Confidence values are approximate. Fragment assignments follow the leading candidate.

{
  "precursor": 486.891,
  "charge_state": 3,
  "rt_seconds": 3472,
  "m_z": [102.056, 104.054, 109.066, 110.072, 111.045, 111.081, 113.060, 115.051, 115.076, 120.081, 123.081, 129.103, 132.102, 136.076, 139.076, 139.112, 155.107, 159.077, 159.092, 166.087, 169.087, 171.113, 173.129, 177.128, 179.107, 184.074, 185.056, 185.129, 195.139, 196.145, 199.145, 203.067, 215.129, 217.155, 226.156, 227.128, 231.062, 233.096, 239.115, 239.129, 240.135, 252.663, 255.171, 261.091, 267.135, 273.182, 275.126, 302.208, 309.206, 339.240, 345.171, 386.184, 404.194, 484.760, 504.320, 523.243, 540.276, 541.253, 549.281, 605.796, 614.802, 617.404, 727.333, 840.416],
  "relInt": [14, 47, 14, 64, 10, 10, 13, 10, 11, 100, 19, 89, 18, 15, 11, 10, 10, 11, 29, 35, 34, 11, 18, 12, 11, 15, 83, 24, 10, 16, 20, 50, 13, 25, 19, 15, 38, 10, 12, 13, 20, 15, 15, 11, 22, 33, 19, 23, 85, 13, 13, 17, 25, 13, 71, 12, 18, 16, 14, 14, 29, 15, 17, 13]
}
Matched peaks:
166.09	y1 +F
267.14	y2 +T
404.19	y3 +H
541.25	y4 +H
727.33	y5 +W
840.42	y6 +I
484.76	y7^2 +K
549.28	y8^2 +E
614.80	y9^2 +M
231.06	b2 +DD
386.18	y3-H2O
523.24	y4-H2O
540.28	y8-H2O^2
605.80	y9-H2O^2
203.07	a2
102.06	immonium E
104.05	immonium M
110.07	immonium H
120.08	immonium F
159.09	immonium W
Candidates:
* DDMEKIWHHTF [0.99]
Molecular formula: C66H91N17O19S
Matched intensity: 38%
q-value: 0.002
Neutral mass: 1457.651 Da

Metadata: The sample originates from Mus musculus. Peptidome map of seven metabolically active mouse tissues (liver, muscle, ileum, brain, pancreas, epididymal and subcutaneous fat) from four diabetes-research mouse groups: leptin receptor-deficient db/db versus db/+ on C57BL/KS, and C57BL/6J on low-fat versus high-fat diet, with 12 animals per group. The data were used to train a machine learning model that ranks candidate bioactive peptides, some of which were then tested for function. Sample details: material: brain; strain: C57BL/KS; genotype: Lepr db/+; health: lean control; time: age 15 weeks. The peptides were not produced by a protease digestion step. The data were collected using HCD fragmentation.